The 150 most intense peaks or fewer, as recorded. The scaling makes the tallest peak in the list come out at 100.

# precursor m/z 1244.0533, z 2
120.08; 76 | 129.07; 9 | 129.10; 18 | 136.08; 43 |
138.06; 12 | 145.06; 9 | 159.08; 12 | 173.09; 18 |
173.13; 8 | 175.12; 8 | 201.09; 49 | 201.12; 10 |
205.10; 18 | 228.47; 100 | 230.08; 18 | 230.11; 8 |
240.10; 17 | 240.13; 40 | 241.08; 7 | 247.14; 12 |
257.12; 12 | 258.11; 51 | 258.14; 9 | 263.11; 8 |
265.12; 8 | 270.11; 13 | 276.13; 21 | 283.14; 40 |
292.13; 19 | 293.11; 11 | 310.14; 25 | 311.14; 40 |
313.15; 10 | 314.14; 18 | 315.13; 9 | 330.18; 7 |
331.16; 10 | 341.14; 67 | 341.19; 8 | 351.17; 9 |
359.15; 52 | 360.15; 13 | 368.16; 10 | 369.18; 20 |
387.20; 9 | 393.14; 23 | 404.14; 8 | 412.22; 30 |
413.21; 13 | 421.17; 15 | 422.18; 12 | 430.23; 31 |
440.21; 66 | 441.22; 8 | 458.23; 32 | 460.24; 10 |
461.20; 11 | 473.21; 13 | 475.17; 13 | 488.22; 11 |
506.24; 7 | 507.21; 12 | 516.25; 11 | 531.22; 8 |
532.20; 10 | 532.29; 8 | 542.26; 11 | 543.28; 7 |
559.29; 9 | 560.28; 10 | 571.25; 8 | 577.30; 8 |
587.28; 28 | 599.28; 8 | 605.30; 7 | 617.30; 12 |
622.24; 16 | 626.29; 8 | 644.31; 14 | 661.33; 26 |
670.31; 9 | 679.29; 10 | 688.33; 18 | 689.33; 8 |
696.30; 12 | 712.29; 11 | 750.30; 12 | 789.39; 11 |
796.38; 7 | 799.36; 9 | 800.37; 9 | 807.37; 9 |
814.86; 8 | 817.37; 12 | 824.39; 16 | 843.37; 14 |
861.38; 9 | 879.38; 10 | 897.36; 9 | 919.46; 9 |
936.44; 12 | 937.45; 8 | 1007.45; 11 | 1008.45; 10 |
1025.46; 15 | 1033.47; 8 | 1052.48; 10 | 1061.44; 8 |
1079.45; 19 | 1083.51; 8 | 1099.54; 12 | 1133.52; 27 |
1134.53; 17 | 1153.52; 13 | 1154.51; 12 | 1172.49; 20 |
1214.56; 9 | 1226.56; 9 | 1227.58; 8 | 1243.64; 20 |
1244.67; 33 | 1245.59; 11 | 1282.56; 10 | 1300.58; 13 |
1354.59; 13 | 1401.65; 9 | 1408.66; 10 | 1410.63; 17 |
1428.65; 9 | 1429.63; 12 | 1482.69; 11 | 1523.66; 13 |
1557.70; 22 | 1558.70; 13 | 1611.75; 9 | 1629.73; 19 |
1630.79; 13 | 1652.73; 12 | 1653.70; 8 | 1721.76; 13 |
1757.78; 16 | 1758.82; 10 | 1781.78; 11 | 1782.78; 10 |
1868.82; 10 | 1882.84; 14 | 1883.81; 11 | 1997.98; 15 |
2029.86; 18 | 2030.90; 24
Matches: {"AEGTVFTEEDFQKFQQEYFGS": "99%"}
Modified residues: none
Intensity explained: 48%
Species: Homo sapiens
Observed mass: 2486.092 Da
Peak assignments: 310.14 y(3), 473.21 y(4), 1133.52 y(9), 1408.66 y(11), 1523.66 y(12), 1652.73 y(13), 1781.78 y(14), 1882.84 y(15), 2029.86 y(16), 201.09 b(2), 258.11 b(3), 359.15 b(4), 458.23 b(5), 605.30 b(6), 1079.45 b(10), 1354.59 b(12), 1482.69 b(13), 1629.73 b(14), 1757.78 b(15), 145.06 y(2)-H2O, 292.13 y(3)-H2O, 712.29 y(6)-H2O, 240.10 b(3)-H2O, 341.14 b(4)-H2O, 440.21 b(5)-H2O, 587.28 b(6)-H2O, 688.33 b(7)-H2O, 817.37 b(8)-H2O, 1061.44 b(10)-H2O, 1611.75 b(14)-H2O, 1868.82 b(16)-NH3, 173.09 a(2), 230.11 a(3), 577.30 a(6), 159.08 internal GT, 173.13 internal TV-CO, 201.12 internal TV, 205.10 internal FG, 247.14 internal VF, 263.11 internal DF, 265.12 internal EY-CO, 276.13 internal FQ, 283.14 internal YF-CO, 293.11 internal EY, 311.14 internal YF, 368.16 internal YFG, 421.17 internal QEY, 475.17 internal TEED, 507.21 internal FTEE, 532.29 internal QKFQ, 120.08 imm F, 136.08 imm Y, 360.15 b(4) M+1, 441.22 b(5)-H2O M+1, 689.33 b(7)-H2O M+1, 1134.53 y(9) M+1, 1782.78 y(14) M+1

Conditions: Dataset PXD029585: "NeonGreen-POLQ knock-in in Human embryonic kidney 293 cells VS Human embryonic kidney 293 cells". Biological source: Homo sapiens. Sample conditions: strain: HEK-293T; material: nuclear extract; extract: mNeonGreen-Trap immunoprecipitation. Digested with trypsin. Run on Orbitrap Exploris 480, fragmented with HCD.